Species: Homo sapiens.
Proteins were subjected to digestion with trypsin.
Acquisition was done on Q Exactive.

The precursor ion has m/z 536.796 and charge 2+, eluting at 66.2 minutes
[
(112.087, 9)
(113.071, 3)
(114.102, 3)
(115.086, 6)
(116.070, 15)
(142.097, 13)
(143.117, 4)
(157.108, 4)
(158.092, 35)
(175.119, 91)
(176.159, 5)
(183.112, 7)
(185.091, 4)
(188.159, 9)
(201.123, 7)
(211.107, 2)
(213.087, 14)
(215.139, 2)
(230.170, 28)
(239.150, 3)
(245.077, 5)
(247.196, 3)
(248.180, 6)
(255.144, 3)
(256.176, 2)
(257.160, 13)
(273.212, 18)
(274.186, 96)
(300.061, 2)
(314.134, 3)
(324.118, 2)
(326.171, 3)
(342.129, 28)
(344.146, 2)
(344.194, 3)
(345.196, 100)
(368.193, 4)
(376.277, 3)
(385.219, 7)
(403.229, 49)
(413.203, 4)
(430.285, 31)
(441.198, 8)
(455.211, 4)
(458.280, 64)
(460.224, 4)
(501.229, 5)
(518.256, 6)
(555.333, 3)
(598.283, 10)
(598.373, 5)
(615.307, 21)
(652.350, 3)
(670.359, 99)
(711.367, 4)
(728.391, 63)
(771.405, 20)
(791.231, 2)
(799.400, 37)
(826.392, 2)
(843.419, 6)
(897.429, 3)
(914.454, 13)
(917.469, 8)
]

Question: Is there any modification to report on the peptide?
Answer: Yes, record a TMT 6/10/11-plex tag on the N-terminus.

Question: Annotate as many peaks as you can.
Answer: imm R-NH3 at 112.087; y1-H2O at 157.108; y1-NH3 at 158.092; y1 at 175.119; internal-PD-CO at 185.091; internal-PD at 213.087; whole tag at 230.170; internal-DE at 245.077; y2-H2O at 256.176; y2-NH3 at 257.160; y2 at 274.186; internal-PDE-H2O at 324.118; internal-LPD at 326.171; internal-PDE at 342.129; internal-DEV at 344.146; b1 at 345.196; y3-H2O at 385.219; y3 at 403.229; a2 at 430.285; internal-PDEV at 441.198; internal-LPDE at 455.211; b2 at 458.280; y4-NH3 at 501.229; y4 at 518.256; b3 at 555.333; y5-NH3 at 598.283; y5 at 615.307; b4-H2O at 652.350; b4 at 670.359; y6-NH3 at 711.367; y6 at 728.391; a5 at 771.405; b5 at 799.400

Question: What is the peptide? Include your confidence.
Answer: [TMT6plex]-DLPDEVR
Certainty: very high, 99%